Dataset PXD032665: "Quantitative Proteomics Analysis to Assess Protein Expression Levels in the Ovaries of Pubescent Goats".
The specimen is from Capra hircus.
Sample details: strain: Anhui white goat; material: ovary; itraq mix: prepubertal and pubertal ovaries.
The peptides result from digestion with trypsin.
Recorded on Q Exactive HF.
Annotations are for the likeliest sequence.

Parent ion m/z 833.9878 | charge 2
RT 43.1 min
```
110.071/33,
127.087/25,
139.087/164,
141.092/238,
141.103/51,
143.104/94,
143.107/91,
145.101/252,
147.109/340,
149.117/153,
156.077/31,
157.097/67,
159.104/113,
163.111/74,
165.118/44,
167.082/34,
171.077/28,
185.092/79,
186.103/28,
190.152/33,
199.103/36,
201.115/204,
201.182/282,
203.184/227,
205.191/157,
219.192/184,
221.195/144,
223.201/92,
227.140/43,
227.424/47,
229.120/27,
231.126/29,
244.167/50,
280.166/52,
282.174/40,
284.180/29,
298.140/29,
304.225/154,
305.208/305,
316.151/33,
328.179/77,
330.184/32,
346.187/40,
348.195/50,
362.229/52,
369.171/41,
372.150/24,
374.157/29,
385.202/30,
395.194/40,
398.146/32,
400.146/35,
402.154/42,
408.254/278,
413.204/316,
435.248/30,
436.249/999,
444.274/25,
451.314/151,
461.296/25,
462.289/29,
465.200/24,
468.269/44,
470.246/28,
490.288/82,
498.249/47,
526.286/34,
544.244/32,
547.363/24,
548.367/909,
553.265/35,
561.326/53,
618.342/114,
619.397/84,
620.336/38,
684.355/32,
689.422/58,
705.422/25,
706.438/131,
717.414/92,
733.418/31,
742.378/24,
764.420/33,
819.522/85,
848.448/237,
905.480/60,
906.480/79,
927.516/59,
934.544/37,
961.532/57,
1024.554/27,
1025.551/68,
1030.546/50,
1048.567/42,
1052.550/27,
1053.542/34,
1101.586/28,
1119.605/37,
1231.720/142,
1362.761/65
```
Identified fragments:
ion	m/z
y1	451.314
y2	548.367
y3	619.397
y4	706.438
y5	819.522
y6	934.544
y9	1231.720
b1	436.249
b3	620.336
b4	733.418
b5	848.448
b6	961.532
b7	1048.567
b8	1119.605
y4-NH3	689.422
b7-H2O	1030.546
b8-H2O	1101.586
a1	408.254
a4	705.422
internal SLD-H2O	298.140
internal SLD	316.151
internal PSLD	413.204
internal PSLDI	526.286
Top candidate: [iTRAQ8plex]-MPSLDISAPK[iTRAQ8plex]
Conf.: 99%
Next best: none
Chemical formula: C60[13C]14H127N17[15N]2O21S | Precursor error: +1.5 ppm | Backbone bonds with an ion: 8 of 9 | Precursor neutral mass: 1665.961 Da | Residues whose order the peaks leave open: P2-S3